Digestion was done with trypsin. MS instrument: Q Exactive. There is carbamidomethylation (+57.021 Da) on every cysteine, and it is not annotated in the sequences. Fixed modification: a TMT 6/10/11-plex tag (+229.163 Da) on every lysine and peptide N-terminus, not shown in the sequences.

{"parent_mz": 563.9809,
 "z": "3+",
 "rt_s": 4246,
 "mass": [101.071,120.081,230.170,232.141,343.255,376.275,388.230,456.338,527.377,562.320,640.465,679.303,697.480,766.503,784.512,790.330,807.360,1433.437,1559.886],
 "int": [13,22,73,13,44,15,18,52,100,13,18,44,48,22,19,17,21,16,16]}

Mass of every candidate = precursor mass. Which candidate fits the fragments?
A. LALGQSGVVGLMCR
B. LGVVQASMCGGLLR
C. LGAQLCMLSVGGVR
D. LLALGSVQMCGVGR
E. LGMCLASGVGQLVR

Choose D, LLALGSVQMCGVGR. In terms of matched b and y ions, the counts are 2 for A, 1 for B, 2 for C, 10 for D and 1 for E.

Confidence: firm
Labelled peaks:
232.141,y2
388.230,y4
679.303,y6
807.360,y7
343.255,b1
456.338,b2
527.377,b3
640.465,b4
697.480,b5
784.512,b6
790.330,y7-NH3
766.503,b6-H2O
101.071,imm. Q
230.170,whole tag